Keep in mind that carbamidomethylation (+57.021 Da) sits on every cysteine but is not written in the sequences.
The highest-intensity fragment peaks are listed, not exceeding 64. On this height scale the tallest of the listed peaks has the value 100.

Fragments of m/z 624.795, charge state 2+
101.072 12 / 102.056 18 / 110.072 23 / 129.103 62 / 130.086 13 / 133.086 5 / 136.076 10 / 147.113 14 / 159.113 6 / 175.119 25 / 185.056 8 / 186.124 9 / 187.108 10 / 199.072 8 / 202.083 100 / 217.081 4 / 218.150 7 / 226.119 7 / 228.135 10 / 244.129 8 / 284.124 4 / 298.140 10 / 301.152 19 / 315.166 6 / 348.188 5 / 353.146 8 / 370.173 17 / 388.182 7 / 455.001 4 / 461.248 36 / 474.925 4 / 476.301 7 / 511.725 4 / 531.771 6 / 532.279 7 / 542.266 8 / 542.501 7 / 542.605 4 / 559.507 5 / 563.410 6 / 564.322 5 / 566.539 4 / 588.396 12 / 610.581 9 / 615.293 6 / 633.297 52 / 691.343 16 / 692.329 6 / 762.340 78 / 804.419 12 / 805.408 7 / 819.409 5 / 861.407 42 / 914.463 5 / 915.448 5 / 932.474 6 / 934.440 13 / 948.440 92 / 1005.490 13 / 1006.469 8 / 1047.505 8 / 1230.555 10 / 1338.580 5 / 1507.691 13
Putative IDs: {"SNVSVEGDANTR": "confident, 99%"}
Modified residues: none
Formula: C48H81N17O22
Intensity explained: 54%
Cleavages seen: 7 of 11
Precursor neutral mass: 1247.575 Da
Stretches of unproven order: S1-N2, G7-D8, A9-T11
Peak labels:
102.06  imm E
159.11  internal VS-CO
175.12  y1
185.06  b2-NH3
187.11  internal VS
202.08  b2
284.12  b3-NH3
301.15  b3
370.17  b4-H2O
388.18  b4
461.25  y4
633.30  y6
762.34  y7
861.41  y8
948.44  y9
1047.51  y10

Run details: The sample was taken from Trypanosoma brucei. Experimental condition: material: cells; time: bloodstream form. Proteolysis: trypsin. Note that the instrument was Q Exactive. Charge deconvolution was applied to those fragments whose charge was readable.